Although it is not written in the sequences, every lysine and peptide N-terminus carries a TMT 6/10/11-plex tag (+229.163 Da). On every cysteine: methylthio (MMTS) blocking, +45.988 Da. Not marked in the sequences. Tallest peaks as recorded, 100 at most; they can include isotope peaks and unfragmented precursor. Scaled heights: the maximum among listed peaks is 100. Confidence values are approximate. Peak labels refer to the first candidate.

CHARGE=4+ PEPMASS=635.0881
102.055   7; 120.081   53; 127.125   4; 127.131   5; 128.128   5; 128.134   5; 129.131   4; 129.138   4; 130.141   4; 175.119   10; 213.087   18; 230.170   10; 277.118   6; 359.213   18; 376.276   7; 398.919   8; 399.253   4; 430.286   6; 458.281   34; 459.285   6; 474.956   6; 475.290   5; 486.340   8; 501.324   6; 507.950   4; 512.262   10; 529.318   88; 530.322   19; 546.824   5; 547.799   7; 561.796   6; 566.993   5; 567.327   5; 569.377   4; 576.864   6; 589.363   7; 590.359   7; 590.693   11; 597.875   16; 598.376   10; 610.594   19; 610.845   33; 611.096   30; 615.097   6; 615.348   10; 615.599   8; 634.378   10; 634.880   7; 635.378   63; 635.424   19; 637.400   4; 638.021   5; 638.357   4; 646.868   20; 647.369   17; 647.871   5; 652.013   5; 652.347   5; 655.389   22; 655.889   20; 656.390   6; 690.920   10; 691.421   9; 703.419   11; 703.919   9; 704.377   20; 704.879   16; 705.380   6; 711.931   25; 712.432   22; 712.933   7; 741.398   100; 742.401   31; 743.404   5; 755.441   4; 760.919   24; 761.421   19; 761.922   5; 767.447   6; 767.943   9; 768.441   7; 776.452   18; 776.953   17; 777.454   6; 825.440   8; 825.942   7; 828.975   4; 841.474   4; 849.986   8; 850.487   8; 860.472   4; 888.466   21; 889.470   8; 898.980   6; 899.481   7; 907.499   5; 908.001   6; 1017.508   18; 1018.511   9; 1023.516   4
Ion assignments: 175.119 (y(1)); 486.340 (y(4)); 546.824 (y(8)++); 646.868 (y(10)++); 704.377 (y(11)++); 760.919 (y(12)++); 825.440 (y(13)++); 898.980 (y(14)++); 359.213 (b(1)); 458.281 (b(2)); 529.318 (b(3)); 741.398 (b(5)); 888.466 (b(6)); 1017.508 (b(7)); 569.377 (y(5)-H3PO4); 597.875 (y(10)-H3PO4++); 655.389 (y(11)-H3PO4++); 711.931 (y(12)-H3PO4++); 776.452 (y(13)-H3PO4++); 849.986 (y(14)-H3PO4++); 907.499 (y(15)-H3PO4++); 430.286 (a(2)); 501.324 (a(3)); 860.472 (a(6)); 610.594 (precursor-H3PO4++++); 213.087 (int(PD)); 277.118 (int(FE)); 102.055 (imm(E)); 120.081 (imm(F)); 230.170 (tag ion); 127.125 (tag reporter); 127.131 (tag reporter); 128.128 (tag reporter); 128.134 (tag reporter); 129.131 (tag reporter); 129.138 (tag reporter); 130.141 (tag reporter); 459.285 (b(2) iso1); 530.322 (b(3) iso1); 598.376 (y(10)-H3PO4++ iso1); 610.845 (precursor-H3PO4++++ iso1); 611.096 (precursor-H3PO4++++ iso2); 647.369 (y(10)++ iso1); 647.871 (y(10)++ iso2); 655.889 (y(11)-H3PO4++ iso1); 656.390 (y(11)-H3PO4++ iso2); 704.879 (y(11)++ iso1); 705.380 (y(11)++ iso2); 712.432 (y(12)-H3PO4++ iso1); 712.933 (y(12)-H3PO4++ iso2); 742.401 (b(5) iso1); 743.404 (b(5) iso2); 761.421 (y(12)++ iso1); 761.922 (y(12)++ iso2); 776.953 (y(13)-H3PO4++ iso1); 777.454 (y(13)-H3PO4++ iso2); 825.942 (y(13)++ iso1); 850.487 (y(14)-H3PO4++ iso1); 889.470 (b(6) iso1); 899.481 (y(14)++ iso1); 908.001 (y(15)-H3PO4++ iso1); 1018.511 (b(7) iso1)
Proposed peptide: EVAPDFELDAELRRT[Phospho]LVVR (confidence 99%)
Calculated mass: 2536.3253 Da
Precursor mass error: -0.8 ppm
Backbone bonds with an ion: 11 of 18
Observed mass: 2536.323 Da
Order not fixed by the main ion series: P4-D5, A10-E11, L12-T15, L16-V18

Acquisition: Species sampled: Mus musculus. Experimental condition: strain: C57BL/6J; material: quadriceps muscle; extract: TiO2 phosphopeptide enrichment (acetyl-lysine flow-through); sex: male; mixed groups: young, aged, aged + Corylin, pooled reference. Proteins were digested with trypsin. The experiment used Orbitrap Fusion Lumos as its mass spectrometer.